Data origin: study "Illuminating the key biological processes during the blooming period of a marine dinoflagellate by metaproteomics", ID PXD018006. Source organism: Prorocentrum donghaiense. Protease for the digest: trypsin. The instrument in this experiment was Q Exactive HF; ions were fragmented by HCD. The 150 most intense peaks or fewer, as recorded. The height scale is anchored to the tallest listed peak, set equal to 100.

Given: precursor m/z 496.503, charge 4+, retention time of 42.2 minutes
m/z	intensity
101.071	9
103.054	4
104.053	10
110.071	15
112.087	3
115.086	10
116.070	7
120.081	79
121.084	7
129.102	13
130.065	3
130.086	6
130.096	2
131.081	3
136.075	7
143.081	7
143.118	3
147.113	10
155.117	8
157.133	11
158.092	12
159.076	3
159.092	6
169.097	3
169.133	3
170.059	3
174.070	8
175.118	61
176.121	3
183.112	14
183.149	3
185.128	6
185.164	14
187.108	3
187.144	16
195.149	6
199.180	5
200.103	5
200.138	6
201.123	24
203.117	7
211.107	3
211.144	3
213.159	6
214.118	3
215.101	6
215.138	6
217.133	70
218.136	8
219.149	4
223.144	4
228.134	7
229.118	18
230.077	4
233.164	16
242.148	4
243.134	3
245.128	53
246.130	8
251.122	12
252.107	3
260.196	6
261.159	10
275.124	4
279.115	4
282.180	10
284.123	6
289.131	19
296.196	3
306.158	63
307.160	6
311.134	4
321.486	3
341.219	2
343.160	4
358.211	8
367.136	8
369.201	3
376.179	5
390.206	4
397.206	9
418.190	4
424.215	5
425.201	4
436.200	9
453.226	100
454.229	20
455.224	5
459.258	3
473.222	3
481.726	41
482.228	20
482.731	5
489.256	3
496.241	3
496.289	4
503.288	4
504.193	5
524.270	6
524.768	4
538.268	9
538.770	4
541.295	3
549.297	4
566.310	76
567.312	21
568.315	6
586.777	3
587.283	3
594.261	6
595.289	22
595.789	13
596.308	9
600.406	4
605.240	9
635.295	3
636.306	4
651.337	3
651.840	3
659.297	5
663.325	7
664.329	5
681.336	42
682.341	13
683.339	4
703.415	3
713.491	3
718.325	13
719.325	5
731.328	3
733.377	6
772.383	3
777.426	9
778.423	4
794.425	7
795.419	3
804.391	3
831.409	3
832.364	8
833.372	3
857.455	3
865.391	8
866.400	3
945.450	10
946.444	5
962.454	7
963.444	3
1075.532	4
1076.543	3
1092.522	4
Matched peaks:
175.118 y1+
306.158 y2+
453.226 y3+
566.310 y4+
681.336 y5+
794.425 y6+
245.128 b2+
358.211 b3+
459.258 b4+
733.377 b6+
424.215 b7++
962.454 b8+
481.726 b8++
321.486 b8+++
1075.532 b9+
538.268 b9++
595.289 b10++
158.092 y1-NH3+
289.131 y2-NH3+
436.200 y3-NH3+
663.325 y5-H2O+
804.391 y13-H2O++
586.777 b10-NH3++
217.133 a2+
187.144 int(IT-CO)
200.138 int(LN-CO)
201.123 int(DL-CO)
215.138 int(IT)
228.134 int(LN)
229.118 int(DL)
230.077 int(ND)
233.164 int(FI-CO)
251.122 int(FM-CO)
252.107 int(HN)
261.159 int(FI)
275.124 int(HH)
279.115 int(FM)
341.219 int(LNL)
343.160 int(NDL)
367.136 int(HND)
489.256 int(ITHH)
504.193 int(HHND)
104.053 imm. M
110.071 imm. H
112.087 imm. R-NH3
120.081 imm. F
121.084 imm. F isotope
176.121 y1+ isotope
218.136 a2+ isotope
246.130 b2+ isotope
307.160 y2+ isotope
454.229 y3+ isotope
482.228 b8++ isotope
482.731 b8++ 2nd isotope
538.770 b9++ isotope
567.312 y4+ isotope
568.315 y4+ 2nd isotope
587.283 b10-NH3++ isotope
595.789 b10++ isotope
664.329 y5-H2O+ isotope
682.341 y5+ isotope
683.339 y5+ 2nd isotope
1076.543 b9+ isotope
Call: PFITHHNDLNLDLFMR [very strong]
Monoisotopic mass: 1981.9833 Da
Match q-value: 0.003
From protein: Lysine--tRNA ligase (PCOR1329_LOCUS82900, A0ABN9Y6C6)
Residues: 261-276
Order not fixed by the main ion series: P1-F2